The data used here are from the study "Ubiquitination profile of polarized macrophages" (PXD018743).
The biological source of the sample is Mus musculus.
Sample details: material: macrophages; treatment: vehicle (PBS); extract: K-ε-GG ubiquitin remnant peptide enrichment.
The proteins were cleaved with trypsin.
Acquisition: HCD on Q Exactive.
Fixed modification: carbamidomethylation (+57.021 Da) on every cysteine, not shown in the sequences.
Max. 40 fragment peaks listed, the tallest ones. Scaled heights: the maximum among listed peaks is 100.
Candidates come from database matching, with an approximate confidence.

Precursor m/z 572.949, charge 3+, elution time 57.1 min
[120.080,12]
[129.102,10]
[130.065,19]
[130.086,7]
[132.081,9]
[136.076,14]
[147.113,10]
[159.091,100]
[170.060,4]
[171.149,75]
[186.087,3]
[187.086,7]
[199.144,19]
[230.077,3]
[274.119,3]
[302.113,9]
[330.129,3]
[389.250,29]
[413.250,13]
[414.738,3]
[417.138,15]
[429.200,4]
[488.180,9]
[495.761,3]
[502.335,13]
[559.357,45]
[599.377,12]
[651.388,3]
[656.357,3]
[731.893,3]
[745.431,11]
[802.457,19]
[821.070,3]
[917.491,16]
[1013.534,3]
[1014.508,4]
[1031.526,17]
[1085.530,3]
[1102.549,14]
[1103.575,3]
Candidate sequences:
1. VVDDWANDGWGLK[GG]K - 0.99
Calculated monoisotopic mass: 1715.8267 Da
Bond coverage: 10 of 13
Protein: Calnexin (Canx, P35564)
Measured neutral mass: 1715.825 Da
Annotation:
[120.080,12] ?
[129.102,10] y1-H2O
[130.065,19] ?
[130.086,7] y1-NH3
[132.081,9] ?
[136.076,14] ?
[147.113,10] y1
[159.091,100] W immonium
[170.060,4] ?
[171.149,75] a2
[186.087,3] internal AN
[187.086,7] ?
[199.144,19] b2
[230.077,3] internal ND
[274.119,3] internal DW-CO
[302.113,9] internal DW
[330.129,3] internal VDD
[389.250,29] y2
[413.250,13] internal GLK[GG]
[414.738,3] ?
[417.138,15] internal DDW
[429.200,4] b4
[488.180,9] internal DDWA
[495.761,3] ?
[502.335,13] y3
[559.357,45] y4
[599.377,12] ?
[651.388,3] ?
[656.357,3] ?
[731.893,3] ?
[745.431,11] y5
[802.457,19] y6
[821.070,3] ?
[917.491,16] y7
[1013.534,3] ?
[1014.508,4] y8-NH3
[1031.526,17] y8
[1085.530,3] y9-NH3
[1102.549,14] ?
[1103.575,3] ?